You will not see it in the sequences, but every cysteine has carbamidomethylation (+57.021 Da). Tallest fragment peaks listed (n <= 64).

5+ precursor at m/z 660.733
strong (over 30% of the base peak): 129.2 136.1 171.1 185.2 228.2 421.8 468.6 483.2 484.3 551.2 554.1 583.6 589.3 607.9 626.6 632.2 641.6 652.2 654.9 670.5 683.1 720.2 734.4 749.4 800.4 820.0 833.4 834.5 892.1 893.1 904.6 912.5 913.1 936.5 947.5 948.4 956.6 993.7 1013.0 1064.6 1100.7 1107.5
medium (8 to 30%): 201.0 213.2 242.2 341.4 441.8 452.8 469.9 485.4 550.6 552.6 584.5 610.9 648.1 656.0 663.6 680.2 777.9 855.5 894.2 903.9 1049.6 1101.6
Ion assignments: y4 (484.3) | y5 +V (583.6) | y6 +S (670.5) | y7 +Y (833.4) | y8 +A (904.6) | y8++ (452.8) | y10 +PV (1100.7) | y15++ (834.5) | y16++ +D (892.1) | b2 +VL (213.2) | b9 (936.5) | b10 +I (1049.6) | b11++ +G (554.1) | a2 (185.2) | immonium Y (136.1) | y10 13C (1101.6)
Plausible peptides:
* VLAAHEEADIGAVLQDAETHEPVAYSVTHAR 0.99
Chemical formula: C143H223N41O49; Matched intensity: 30%; Bond coverage: 12 of 30; Protein: Peptidase S9 prolyl oligopeptidase catalytic domain-containing protein (Q8RPA3); Species: Methylorubrum extorquens; Observed mass: 3298.629 Da

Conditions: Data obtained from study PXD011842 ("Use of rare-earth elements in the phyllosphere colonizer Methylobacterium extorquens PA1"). Organism: Methylorubrum extorquens PA1. Sample details: strain: PA1; material: bacterial cells; setting: in planta (Arabidopsis thaliana phyllosphere). The proteins had been digested by trypsin. Recorded with HCD fragmentation (instrument: Orbitrap Fusion). Low-resolution MS/MS; allow 0.5 m/z on fragment masses.